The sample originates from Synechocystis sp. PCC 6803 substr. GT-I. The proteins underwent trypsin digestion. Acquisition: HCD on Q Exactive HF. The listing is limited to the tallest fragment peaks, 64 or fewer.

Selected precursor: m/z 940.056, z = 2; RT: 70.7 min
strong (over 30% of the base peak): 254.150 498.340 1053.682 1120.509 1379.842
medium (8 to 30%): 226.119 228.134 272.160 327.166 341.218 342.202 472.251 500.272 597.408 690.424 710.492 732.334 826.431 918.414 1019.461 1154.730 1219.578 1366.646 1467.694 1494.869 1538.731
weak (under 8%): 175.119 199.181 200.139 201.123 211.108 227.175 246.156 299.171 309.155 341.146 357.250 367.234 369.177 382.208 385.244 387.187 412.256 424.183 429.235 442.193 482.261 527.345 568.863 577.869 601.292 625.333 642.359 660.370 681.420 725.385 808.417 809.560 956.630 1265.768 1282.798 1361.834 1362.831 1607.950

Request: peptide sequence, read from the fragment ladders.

The precursor is at m/z 940.056, its charge is 2+, and its neutral mass is 1878.097 Da.

y ions, from the C-terminus, starting at water plus a proton (19.018):
y1 175.119: +156.101 = R
y 498.340: +323.221 = unidentified residues
y 597.408: +99.068 = V
y 710.492: +113.084 = L/I
y 809.560: +99.068 = V
y 956.630: +147.070 = F
y 1053.682: +97.052 = P
y 1154.730: +101.048 = T
y 1282.798: +128.068 = Q
y 1379.842: +97.044 = P
y 1494.869: +115.027 = D
y 1607.950: +113.081 = L/I
MH+ - last y ion: 271.15 = unidentified residues

The b ladder begins at 1.007 (a proton) and is read from the N-terminus:
b 272.160: +271.153 = unidentified residues
b 385.244: +113.084 = L/I
b 500.272: +115.028 = D
b 725.385: +225.113 = perhaps P + Q (order unknown)
b 826.431: +101.046 = T

Sequence with mass gaps: {271.153}LDPQTPFVLV{323.221}R. Mass does not tell L from I, so L stands for either.

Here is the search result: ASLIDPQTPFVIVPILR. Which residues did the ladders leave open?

Gap 271.153 -> ASL (271.153)
Gap 323.221 -> PIL (323.221)
Calculated mass 1878.098 Da; observed 1878.097 Da.

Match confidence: 0.99
Peak annotations: y1 (175.12), internal-LI-CO (199.18), internal-SL (201.12), internal-PQ (226.12), internal-LI (227.18), b3-H2O (254.15), b3 (272.16), internal-PQT-H2O (309.16), internal-PQT (327.17), internal-DPQ (341.15), internal-LID (342.20), a4 (357.25), b4-H2O (367.23), b4 (385.24), internal-SLID (429.24), internal-DPQT (442.19), b5-H2O (482.26), y4 (498.34), b5 (500.27), y9++ (527.35), y10-H2O++ (568.86), y10++ (577.87), y5 (597.41), y12-H2O++ (681.42), y12++ (690.42), y6 (710.49), b7 (725.39), b8-H2O (808.42), y7 (809.56), b8 (826.43), y8 (956.63), y9 (1053.68), y10 (1154.73), y11-NH3 (1265.77), y11 (1282.80), y12-H2O (1361.83), y12-H2O isotope (1362.83), y12 (1379.84), y13 (1494.87), y14 (1607.95)